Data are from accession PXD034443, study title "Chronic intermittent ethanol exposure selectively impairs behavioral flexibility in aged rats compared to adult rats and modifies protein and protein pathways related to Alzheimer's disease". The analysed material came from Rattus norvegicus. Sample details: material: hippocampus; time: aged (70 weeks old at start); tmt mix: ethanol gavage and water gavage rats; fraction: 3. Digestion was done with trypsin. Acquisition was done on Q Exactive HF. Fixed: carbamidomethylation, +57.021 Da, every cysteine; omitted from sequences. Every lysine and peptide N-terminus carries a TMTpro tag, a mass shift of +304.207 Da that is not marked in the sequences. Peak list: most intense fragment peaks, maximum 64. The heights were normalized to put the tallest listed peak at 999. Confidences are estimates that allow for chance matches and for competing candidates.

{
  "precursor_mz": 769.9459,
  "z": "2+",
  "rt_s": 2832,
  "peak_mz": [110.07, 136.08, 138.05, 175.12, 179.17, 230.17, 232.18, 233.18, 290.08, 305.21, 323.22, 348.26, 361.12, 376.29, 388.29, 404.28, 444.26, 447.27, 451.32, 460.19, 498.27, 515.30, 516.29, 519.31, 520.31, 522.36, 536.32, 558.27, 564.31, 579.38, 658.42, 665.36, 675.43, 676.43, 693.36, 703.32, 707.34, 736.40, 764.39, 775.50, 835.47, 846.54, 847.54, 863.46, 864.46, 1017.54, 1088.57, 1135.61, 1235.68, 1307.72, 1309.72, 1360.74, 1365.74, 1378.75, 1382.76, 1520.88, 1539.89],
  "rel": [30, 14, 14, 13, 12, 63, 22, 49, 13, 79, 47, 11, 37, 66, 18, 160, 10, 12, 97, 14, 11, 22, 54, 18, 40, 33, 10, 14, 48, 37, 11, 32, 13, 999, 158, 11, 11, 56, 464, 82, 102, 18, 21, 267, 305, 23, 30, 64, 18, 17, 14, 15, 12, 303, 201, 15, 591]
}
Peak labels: 451.32 y1 +K, 522.36 y2 +A, 579.38 y3 +G, 676.43 y4 +P, 775.50 y5 +V, 846.54 y6 +A, 1135.61 y8 +CE, 404.28 b1 +V, 564.31 b2 +C, 693.36 b3 +E, 764.39 b4 +A, 863.46 b5 +V, 1017.54 b7 +PG, 1088.57 b8 +A, 658.42 y4-18, 376.29 a1, 536.32 a2, 665.36 a3, 736.40 a4, 835.47 a5, 290.08 int CE, 361.12 int CEA, 460.19 int CEAV, 305.21 cleaved tag
ID: VCEAVPGAK
Conf.: 99%
Elemental formula: C55[13C]14H117N13[15N]4O19S
Monoisotopic mass: 1537.8783 Da
Mass error: -0.7 ppm
Share of listed intensity explained: 59%
Backbone bonds with an ion: 8 of 8
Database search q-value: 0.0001
Residues whose order the peaks leave open: none